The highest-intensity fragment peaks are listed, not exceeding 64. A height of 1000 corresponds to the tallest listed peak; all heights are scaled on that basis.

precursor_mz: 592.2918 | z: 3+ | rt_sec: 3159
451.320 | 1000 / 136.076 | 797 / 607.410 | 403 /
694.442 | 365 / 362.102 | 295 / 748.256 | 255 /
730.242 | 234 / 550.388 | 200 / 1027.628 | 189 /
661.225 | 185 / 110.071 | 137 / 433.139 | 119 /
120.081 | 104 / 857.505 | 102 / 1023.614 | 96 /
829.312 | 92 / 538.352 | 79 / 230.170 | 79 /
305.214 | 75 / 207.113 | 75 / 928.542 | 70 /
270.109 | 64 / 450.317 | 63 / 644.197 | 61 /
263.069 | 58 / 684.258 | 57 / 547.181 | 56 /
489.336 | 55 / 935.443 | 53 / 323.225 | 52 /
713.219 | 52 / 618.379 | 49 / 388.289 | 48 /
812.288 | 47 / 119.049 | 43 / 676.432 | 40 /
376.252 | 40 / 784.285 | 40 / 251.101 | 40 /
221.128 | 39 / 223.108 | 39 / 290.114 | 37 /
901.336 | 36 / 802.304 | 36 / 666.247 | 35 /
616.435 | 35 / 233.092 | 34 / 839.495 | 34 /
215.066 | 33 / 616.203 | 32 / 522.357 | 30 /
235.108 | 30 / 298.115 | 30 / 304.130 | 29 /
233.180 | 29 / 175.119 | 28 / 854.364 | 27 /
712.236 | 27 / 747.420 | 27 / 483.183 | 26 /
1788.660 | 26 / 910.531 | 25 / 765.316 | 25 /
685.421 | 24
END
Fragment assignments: 451.320 -> y1 +K[+304.2071] | 550.388 -> y2 +V | 607.410 -> y3 +G | 694.442 -> y4 +S | 857.505 -> y5 +Y | 928.542 -> y6 +A | 215.066 -> b2 +[+42.0106]-GD | 362.102 -> b3 +M[+15.9949] | 433.139 -> b4 +A | 547.181 -> b5 +N | 661.225 -> b6 +N | 748.256 -> b7 +S | 676.432 -> y4-H2O | 839.495 -> y5-H2O | 910.531 -> y6-H2O | 483.183 -> b5-CH4SO | 644.197 -> b6-NH3 | 684.258 -> b7-CH4SO | 730.242 -> b7-H2O | 829.312 -> b8-H2O | 854.364 -> b9-CH4SO | 901.336 -> b9-NH3 | 207.113 -> int. AY-CO | 223.108 -> int. YS-CO | 233.092 -> int. YS-H2O | 235.108 -> int. AY | 251.101 -> int. YS | 263.069 -> int. DM[+15.9949] | 136.076 -> imm. Y | 305.214 -> tag ion
ID: [+42.0106]-GDM[+15.9949]ANNSVAYSGVK[+304.2071] (very high)
Mods: acetylation on the N-terminus, oxidation on M3 and a TMTpro tag on K14 | Theoretical neutral mass: 1773.8528 Da | Mass error: +0.4 ppm | Explained intensity: 73% | Protein: Plasma membrane calcium-transporting ATPase 1 (Atp2b1, P11505) | Location: 2-15 | Organism: Rattus norvegicus | Precursor neutral mass: 1773.854 Da | Order not fixed by the main ion series: G1-D2

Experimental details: This sample is of Rattus norvegicus origin. Sample details: material: hippocampus; time: young adult (8 weeks old at start); tmt mix: ethanol gavage and water gavage rats; fraction: 13. Proteins were proteolysed with trypsin. For these measurements the instrument was Q Exactive HF.